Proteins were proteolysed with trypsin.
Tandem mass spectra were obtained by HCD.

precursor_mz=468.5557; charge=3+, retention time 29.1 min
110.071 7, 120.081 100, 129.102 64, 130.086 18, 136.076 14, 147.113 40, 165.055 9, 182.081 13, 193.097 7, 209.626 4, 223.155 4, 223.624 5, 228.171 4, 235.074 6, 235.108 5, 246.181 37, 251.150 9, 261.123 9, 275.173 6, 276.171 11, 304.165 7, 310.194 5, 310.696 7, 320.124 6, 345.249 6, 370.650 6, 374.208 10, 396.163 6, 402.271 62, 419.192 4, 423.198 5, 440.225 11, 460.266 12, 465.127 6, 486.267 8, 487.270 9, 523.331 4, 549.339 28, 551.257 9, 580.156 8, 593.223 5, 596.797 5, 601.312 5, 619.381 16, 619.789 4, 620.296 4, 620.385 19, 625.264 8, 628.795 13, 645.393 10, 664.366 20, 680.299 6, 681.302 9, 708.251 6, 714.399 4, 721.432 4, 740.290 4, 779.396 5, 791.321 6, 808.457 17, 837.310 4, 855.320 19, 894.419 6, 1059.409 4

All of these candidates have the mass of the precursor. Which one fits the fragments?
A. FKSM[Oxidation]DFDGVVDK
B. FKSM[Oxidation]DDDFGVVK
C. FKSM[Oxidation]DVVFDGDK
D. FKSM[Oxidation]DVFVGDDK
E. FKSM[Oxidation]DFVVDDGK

The answer is FKSM[Oxidation]DDDFGVVK, option B. The number of matched b and y ions is 6 for A, 16 for B, 6 for C, 6 for D and 6 for E.

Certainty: high
Interpreted peaks: 120.081 (imm(F)), 129.102 (y1-H2O), 402.271 (y4), 147.113 (y1), 246.181 (y2), 549.339 (y5), 664.366 (y6), 855.320 (b7), 130.086 (y1-NH3), 628.795 (y11++), 276.171 (b2), 625.264 (b5), 304.165 (internal FGV), 235.074 (internal SM[Oxidation]), 465.127 (internal SM[Oxidation]DD), 275.173 (y5++), 345.249 (y3), 320.124 (internal DFG), 791.321 (b7-CH4SO), 370.650 (b6++), 894.419 (y8), 779.396 (y7), 596.797 (y11-CH4SO++), 620.296 (y11-H2O++ isotope), 419.192 (internal DFGV), 619.789 (y11-H2O++), 228.171 (y2-H2O), 1059.409 (b9), 740.290 (b6), 837.310 (b7-H2O)